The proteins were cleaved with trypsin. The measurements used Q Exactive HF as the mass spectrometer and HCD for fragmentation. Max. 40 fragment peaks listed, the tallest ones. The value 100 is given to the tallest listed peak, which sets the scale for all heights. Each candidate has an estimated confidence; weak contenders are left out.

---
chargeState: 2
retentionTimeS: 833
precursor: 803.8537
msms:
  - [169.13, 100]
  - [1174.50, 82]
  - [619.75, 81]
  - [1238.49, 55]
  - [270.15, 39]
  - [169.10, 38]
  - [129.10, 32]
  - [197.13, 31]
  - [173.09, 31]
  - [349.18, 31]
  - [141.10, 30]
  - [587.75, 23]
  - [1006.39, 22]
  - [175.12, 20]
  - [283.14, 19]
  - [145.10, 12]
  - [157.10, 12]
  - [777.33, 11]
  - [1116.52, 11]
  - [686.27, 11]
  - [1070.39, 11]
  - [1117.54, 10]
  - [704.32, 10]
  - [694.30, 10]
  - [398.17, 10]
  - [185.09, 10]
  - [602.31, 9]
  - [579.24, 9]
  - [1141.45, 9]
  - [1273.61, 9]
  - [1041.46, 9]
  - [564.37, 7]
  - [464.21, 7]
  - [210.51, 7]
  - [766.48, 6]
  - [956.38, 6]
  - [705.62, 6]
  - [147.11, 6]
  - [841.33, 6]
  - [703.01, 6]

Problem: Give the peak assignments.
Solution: a2 145.10; b2 173.09; y1 175.12; b3 270.15; internal PAN 283.14; y3 349.18; internal PAND 398.17; y4 464.21; y11-CH4SO++ 587.75; y11++ 619.75; y6 694.30; y7-CH4SO 777.33; y7 841.33; y8 956.38; y9 1070.39; y10 1141.45; y11-CH4SO 1174.50; y11 1238.49

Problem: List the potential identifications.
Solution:
1. TAPVPANDM(+15.99)TEDSSR (confidence 0.99)

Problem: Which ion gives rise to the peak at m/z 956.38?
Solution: The signal at m/z 956.38 corresponds to y8, namely the last 8 residues (DMTEDSSR), charge 1+.